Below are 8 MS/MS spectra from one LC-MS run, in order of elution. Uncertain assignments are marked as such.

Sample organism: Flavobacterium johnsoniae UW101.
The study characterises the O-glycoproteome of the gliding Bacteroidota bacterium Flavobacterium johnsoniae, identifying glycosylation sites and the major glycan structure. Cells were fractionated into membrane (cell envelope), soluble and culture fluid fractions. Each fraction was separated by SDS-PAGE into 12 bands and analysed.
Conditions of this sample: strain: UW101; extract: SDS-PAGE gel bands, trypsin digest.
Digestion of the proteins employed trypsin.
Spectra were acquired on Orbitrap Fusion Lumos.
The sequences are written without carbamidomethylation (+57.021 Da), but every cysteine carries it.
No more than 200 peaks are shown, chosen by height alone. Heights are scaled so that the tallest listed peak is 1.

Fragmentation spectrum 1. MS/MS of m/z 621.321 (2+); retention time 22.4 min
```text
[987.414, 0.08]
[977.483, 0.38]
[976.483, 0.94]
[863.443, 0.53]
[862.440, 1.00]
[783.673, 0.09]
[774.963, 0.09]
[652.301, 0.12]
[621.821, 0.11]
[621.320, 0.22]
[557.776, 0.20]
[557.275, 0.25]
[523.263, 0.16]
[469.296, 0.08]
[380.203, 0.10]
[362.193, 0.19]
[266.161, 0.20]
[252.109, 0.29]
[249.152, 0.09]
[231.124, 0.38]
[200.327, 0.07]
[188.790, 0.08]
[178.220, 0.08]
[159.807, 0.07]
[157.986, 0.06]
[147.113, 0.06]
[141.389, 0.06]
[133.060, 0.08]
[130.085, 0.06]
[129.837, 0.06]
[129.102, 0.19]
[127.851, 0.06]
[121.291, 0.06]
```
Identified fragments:
252.11 → int(HN)
266.16 → b2
362.19 → b3-H2O
380.20 → b3
523.26 → y4
557.28 → y9++
557.78 → y9++ 13C
621.32 → parent++
621.82 → parent++ 13C
652.30 → y5
862.44 → y7
863.44 → y7 13C
976.48 → y8
977.48 → y8 13C
Hits: {"KHNPIEGTW[Trp->Kynurenin]R": "good"}
Molecular formula: C54H84N18O16

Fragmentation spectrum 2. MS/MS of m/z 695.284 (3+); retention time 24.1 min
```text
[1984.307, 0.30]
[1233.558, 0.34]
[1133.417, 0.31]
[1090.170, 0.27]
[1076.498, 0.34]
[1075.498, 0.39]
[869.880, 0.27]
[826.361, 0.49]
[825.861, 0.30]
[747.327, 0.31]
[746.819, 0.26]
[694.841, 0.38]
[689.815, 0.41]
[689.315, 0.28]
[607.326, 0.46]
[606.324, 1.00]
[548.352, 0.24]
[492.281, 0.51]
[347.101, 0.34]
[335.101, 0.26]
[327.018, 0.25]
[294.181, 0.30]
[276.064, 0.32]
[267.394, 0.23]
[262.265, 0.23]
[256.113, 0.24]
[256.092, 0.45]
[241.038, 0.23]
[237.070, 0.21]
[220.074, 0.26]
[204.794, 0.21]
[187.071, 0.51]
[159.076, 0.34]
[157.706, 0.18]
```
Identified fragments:
159.08 → a2
187.07 → b2
276.06 → int(DC)
294.18 → y2
335.10 → int(CSS)
347.10 → b3
492.28 → y4
606.32 → y5
607.33 → y5 13C
689.32 → y13++
689.82 → y13++ 13C
746.82 → y14++
747.33 → y14++ 13C
825.86 → y16++
826.36 → y16++ 13C
1075.50 → y9
1076.50 → y9 13C
1233.56 → y11
Hits: {"ADCSSADGSSAGGHW[Dioxidation]NPTFK": "good"}
Molecular formula: C85H122N26O34S

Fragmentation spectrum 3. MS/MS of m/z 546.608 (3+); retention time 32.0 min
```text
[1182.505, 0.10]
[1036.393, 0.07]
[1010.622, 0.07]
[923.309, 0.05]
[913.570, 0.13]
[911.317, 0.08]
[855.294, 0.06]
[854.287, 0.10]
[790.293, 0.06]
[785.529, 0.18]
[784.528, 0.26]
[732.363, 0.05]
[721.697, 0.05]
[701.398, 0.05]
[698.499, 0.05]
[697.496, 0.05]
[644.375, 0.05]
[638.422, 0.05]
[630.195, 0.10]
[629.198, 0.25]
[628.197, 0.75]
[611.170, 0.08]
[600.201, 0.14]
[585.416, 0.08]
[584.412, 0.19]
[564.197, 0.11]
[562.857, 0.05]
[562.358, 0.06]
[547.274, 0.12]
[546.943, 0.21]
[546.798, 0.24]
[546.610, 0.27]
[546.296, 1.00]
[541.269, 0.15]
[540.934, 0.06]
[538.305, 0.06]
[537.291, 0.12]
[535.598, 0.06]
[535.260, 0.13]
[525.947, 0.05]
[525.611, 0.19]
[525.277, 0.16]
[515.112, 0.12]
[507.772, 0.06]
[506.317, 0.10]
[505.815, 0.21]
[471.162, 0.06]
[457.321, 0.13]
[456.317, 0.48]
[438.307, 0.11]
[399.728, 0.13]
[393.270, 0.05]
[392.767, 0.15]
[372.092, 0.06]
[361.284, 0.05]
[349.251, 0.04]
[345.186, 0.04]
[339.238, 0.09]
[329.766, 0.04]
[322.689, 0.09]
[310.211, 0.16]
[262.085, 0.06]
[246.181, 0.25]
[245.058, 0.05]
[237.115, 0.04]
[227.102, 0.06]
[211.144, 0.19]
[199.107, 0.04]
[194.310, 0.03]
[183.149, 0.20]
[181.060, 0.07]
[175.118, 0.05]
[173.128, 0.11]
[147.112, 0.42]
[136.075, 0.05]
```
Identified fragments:
147.11 → y1
183.15 → int(LP-CO)
199.11 → int(PE-CO)
211.14 → int(LP)
227.10 → int(PE)
245.06 → b2-NH3
246.18 → y2
262.09 → b2
310.21 → int(PIV)
339.24 → int(IKP)
349.25 → y6++
392.77 → y7++
393.27 → y7++ 13C
438.31 → y4-H2O
456.32 → y4
457.32 → y4 13C
505.82 → y9++
506.32 → y9++ 13C
515.11 → b4
525.28 → parent-CH4SO+++
525.61 → parent-CH4SO+++ 13C
525.95 → parent-CH4SO+++ 13C2
540.93 → parent-NH3+++
546.61 → parent+++
546.94 → parent+++ 13C
547.27 → parent+++ 13C2
562.36 → y10++
562.86 → y10++ 13C
564.20 → b5-CH4SO
584.41 → y5
585.42 → y5 13C
600.20 → a5
611.17 → b5-NH3
628.20 → b5
629.20 → b5 13C
697.50 → y6
784.53 → y7
785.53 → y7 13C
790.29 → b7-CH4SO
854.29 → b7
855.29 → b7 13C
913.57 → y8
923.31 → b8-H2O
1010.62 → y9
1036.39 → b9-H2O
1182.51 → b10
Hits: {"NM[Oxidation]NDLPESIKPIVK, carrying an aluminium ion in place of three protons (+23.958 Da) at an undetermined site": "good"}

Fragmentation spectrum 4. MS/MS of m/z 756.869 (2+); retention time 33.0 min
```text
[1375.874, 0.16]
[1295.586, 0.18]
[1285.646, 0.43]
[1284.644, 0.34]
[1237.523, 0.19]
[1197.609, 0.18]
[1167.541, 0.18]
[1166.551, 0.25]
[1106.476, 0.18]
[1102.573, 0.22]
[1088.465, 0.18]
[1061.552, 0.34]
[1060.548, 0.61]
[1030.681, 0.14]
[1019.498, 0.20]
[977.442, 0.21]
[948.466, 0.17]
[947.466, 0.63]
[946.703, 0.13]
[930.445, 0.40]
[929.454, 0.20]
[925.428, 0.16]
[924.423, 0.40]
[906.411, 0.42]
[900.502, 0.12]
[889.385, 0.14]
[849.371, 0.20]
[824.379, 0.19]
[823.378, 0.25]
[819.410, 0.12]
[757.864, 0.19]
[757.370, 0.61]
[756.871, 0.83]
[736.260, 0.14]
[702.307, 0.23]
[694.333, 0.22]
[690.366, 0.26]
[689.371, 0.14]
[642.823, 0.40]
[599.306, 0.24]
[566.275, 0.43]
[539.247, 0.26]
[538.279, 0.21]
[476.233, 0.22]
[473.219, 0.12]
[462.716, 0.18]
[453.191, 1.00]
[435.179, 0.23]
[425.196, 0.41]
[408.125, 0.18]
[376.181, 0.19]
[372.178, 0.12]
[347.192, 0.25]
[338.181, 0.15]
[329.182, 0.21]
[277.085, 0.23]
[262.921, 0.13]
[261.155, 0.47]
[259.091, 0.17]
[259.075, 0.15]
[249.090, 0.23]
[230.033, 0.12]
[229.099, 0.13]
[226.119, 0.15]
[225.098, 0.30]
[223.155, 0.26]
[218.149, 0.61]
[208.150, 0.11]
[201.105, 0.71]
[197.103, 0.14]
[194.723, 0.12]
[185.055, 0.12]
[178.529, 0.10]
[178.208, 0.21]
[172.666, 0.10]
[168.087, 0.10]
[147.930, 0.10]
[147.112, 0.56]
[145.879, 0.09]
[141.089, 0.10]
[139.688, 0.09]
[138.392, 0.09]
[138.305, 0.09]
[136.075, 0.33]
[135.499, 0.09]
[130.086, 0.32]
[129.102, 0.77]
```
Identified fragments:
129.10 → y1-H2O
130.09 → y1-NH3
147.11 → y1
197.10 → int(SH-CO)
201.11 → a2
218.15 → y2
225.10 → int(SH)
229.10 → b2
259.09 → int(EE)
329.18 → y3-H2O
338.18 → int(SHI)
347.19 → y3
372.18 → int(IEE)
425.20 → a4
435.18 → b4-H2O
453.19 → b4
462.72 → b8++
476.23 → y4
538.28 → a5
566.28 → b5
599.31 → y10++
642.82 → y11++
690.37 → y6
694.33 → b6
756.87 → parent++
757.37 → parent++ 13C
819.41 → y7
823.38 → b7
824.38 → b7 13C
906.41 → b8-H2O
924.42 → b8
925.43 → b8 13C
929.45 → y8-H2O
930.45 → y8-NH3
947.47 → y8
948.47 → y8 13C
1019.50 → b9-H2O
1060.55 → y9
1061.55 → y9 13C
1166.55 → b10
1197.61 → y10
1284.64 → y11
1285.65 → y11 13C
1295.59 → b11
Hits: {"[Delta:H(2)C(2)]-AMSHIQETIEEAK": "fair"}

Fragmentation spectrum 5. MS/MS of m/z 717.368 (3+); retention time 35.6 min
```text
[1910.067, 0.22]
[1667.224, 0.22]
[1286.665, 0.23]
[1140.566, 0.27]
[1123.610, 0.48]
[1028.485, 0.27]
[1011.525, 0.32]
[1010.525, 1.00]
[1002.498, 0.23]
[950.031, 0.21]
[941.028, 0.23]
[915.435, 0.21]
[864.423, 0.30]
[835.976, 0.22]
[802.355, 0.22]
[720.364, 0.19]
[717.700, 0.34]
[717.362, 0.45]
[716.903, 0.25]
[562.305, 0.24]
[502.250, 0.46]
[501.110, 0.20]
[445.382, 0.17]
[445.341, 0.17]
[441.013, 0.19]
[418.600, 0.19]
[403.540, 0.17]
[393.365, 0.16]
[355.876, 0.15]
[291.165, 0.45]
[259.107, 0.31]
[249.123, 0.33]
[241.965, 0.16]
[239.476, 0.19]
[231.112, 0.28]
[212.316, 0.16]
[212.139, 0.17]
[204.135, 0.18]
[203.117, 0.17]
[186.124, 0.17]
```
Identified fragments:
186.12 → y2-H2O
203.12 → a2
204.14 → y2
231.11 → b2
291.17 → y3
562.31 → y11++
717.36 → parent+++
717.70 → parent+++ 13C
864.42 → b7
1002.50 → b18++
1010.53 → y10
1011.53 → y10 13C
1123.61 → y11
1140.57 → b9
1286.67 → y12
Hits: {"[Delta:H(2)C(2)]-FGKTEQFYLGGKYNTVSGK": "speculative"}

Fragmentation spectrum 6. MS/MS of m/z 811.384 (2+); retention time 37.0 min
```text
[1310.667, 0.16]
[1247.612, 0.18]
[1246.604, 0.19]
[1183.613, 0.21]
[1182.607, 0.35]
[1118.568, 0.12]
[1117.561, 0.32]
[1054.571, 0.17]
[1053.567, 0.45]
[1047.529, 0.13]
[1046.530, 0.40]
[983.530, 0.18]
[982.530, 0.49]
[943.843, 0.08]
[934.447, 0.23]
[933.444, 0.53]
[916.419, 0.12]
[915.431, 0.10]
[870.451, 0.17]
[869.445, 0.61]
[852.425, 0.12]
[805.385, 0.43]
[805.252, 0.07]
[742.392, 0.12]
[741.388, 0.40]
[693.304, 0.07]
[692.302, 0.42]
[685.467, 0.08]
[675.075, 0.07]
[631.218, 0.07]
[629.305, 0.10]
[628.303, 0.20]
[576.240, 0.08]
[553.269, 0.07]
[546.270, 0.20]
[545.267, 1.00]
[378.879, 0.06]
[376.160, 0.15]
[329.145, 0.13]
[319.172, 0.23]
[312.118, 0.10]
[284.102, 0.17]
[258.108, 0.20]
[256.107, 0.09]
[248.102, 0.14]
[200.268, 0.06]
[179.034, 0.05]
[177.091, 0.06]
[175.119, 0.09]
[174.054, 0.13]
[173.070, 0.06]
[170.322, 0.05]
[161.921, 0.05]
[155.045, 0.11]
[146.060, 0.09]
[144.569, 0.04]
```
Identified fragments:
175.12 → y1
248.10 → b2
258.11 → int(QE)
319.17 → y3
329.15 → int(QEA)
376.16 → b3
545.27 → y5
546.27 → y5 13C
576.24 → b5
628.30 → y6-CH4SO
629.31 → y6-CH4SO 13C
692.30 → y6
693.30 → y6 13C
741.39 → y7-CH4SO
742.39 → y7-CH4SO 13C
805.39 → y7
869.45 → y8-CH4SO
870.45 → y8-CH4SO 13C
915.43 → y8-H2O
916.42 → y8-NH3
933.44 → y8
934.45 → y8 13C
982.53 → y9-CH4SO
983.53 → y9-CH4SO 13C
1046.53 → y9
1047.53 → y9 13C
1053.57 → y10-CH4SO
1054.57 → y10-CH4SO 13C
1117.56 → y10
1118.57 → y10 13C
1182.61 → y11-CH4SO
1183.61 → y11-CH4SO 13C
1246.60 → y11
1247.61 → y11 13C
1310.67 → y12-CH4SO
Hits: {"GW[Trp->Kynurenin]QEALQLM[Oxidation]PEGSR": "good"}
Molecular formula: C68H108N20O24S

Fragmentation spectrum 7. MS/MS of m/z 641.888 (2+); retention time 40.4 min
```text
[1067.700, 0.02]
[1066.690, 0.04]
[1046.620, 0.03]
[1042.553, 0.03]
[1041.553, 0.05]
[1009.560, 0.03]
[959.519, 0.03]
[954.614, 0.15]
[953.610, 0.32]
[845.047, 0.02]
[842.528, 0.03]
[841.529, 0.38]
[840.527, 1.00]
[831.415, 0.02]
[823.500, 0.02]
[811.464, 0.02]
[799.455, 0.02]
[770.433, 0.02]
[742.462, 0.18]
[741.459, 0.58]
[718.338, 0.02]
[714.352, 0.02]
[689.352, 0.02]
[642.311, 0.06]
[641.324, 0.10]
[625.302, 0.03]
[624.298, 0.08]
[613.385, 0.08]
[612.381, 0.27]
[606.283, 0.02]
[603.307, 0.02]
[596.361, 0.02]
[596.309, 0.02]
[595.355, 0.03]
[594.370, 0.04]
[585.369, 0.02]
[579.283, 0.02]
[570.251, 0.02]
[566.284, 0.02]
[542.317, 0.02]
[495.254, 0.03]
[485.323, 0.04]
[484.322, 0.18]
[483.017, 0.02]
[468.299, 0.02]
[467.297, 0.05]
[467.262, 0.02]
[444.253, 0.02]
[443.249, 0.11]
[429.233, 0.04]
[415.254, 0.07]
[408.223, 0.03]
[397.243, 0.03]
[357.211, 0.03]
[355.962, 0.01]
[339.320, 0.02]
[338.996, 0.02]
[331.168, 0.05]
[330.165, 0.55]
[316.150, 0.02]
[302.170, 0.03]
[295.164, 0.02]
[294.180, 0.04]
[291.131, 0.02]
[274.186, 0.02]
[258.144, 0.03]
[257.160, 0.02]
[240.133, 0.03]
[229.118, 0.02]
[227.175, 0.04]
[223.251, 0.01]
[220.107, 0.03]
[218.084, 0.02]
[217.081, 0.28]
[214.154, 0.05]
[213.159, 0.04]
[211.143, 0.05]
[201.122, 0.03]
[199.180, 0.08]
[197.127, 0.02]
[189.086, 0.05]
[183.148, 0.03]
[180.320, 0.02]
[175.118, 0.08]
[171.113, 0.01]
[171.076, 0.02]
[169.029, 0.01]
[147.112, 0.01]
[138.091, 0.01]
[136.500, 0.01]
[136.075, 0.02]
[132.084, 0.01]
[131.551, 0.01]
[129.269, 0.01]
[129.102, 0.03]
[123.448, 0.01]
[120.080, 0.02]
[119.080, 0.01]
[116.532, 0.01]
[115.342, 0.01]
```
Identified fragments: none made
Hits: no reliable match

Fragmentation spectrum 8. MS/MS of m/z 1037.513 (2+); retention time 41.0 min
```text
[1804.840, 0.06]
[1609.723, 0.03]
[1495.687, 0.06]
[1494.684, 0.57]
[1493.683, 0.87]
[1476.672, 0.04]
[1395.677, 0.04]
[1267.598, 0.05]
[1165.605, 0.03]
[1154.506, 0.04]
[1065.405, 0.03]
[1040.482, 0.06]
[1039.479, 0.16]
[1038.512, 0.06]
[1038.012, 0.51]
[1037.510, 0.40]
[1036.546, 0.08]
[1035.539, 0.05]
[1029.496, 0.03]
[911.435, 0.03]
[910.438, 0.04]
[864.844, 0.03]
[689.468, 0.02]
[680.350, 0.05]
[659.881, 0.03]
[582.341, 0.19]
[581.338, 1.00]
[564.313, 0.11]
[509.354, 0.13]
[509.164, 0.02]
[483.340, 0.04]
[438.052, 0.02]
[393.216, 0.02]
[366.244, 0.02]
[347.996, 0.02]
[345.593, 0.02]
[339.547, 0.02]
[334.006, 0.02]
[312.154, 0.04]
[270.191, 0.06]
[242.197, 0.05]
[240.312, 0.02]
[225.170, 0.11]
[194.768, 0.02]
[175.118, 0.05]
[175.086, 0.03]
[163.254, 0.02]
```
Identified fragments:
175.12 → y1
242.20 → a2
270.19 → b2
312.15 → int(PVD)
564.31 → b5-NH3
581.34 → b5
582.34 → b5 13C
680.35 → y5
910.44 → y7
911.44 → y7 13C
1035.54 → b9
1037.51 → parent++
1038.01 → parent++ 13C
1038.51 → parent++ 13C2
1039.48 → y8
1040.48 → y8 13C
1154.51 → y9
1267.60 → y10
1493.68 → y12
1494.68 → y12 13C
1495.69 → y12 13C2
1804.84 → y15
Hits: {"RLPVDPEIDETEVFW[Oxidation]GR": "fair"}